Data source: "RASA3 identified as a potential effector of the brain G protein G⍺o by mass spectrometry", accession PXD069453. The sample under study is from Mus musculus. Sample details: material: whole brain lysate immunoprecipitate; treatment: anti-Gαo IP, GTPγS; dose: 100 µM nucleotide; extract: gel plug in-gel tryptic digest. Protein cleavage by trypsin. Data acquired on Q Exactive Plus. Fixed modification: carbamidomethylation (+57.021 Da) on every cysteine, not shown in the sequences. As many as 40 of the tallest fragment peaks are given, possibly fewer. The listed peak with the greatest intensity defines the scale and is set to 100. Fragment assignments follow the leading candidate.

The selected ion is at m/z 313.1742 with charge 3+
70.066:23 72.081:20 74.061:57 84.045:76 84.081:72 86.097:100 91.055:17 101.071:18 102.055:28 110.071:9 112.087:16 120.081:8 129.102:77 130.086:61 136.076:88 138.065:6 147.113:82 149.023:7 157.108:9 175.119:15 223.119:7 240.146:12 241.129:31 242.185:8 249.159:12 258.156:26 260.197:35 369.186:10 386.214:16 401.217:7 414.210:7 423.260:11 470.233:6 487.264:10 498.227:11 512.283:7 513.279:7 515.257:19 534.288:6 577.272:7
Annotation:
86.097 → L/I immonium
136.076 → Y immonium
147.113 → y1
129.102 → y1-H2O
84.045 → E-H2O immonium
84.081 → K-NH3 immonium
130.086 → y1-NH3
74.061 → y1 2+
260.197 → y2
241.129 → b2-NH3
102.055 → E immonium
258.156 → b2
515.257 → b4
101.071 → Q immonium
386.214 → b3
112.087 → R-NH3 immonium
240.146 → b2-H2O
423.260 → y3
498.227 → b4-NH3
487.264 → a4
369.186 → b3-NH3
242.185 → y2-H2O
414.210 → internal RQE
577.272 → internal RQEY
534.288 → y4-H2O
Best candidate: TRQEYLK (confident)
Theoretical neutral mass: 936.5029 Da
Explained intensity: 85%